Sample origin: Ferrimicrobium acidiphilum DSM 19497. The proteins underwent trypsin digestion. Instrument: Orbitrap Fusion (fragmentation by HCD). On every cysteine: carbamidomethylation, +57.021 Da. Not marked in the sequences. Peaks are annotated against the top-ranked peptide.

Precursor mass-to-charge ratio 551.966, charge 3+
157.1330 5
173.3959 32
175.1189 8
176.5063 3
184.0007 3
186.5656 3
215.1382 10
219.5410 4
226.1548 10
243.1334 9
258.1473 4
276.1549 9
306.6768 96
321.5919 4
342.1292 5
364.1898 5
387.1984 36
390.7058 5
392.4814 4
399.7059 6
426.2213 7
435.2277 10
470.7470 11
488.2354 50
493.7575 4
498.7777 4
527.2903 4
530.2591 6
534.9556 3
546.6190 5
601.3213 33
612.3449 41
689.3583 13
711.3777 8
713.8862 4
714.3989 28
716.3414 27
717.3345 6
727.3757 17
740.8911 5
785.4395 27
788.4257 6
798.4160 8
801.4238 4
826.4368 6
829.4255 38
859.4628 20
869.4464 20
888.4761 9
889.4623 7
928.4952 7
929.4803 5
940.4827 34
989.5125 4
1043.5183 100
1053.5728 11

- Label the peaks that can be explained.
  - 276.15: y2 +EK
- 488.24: y4 +PD
- 601.32: y5 +L
- 714.40: y6 +I
- 785.44: y7 +A
- 713.89: y13^2
- 711.38: b6
- 798.42: b7 +S
- 399.71: b7^2
- 869.45: b8 +A
- 435.23: b8^2
- 940.48: b9 +A
- 470.75: b9^2
- 1053.57: b10 +I
- 527.29: b10^2
- 258.15: y2-H2O
- 390.71: b7-H2O^2
- 426.22: b8-H2O^2
- 342.13: int(PDE)

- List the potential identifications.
  VQRPTESAAILPDEK (confidence 99%)

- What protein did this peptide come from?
  Phenylalanine--tRNA ligase beta subunit (pheT, A0A0D8FSR6), residues 589 to 603.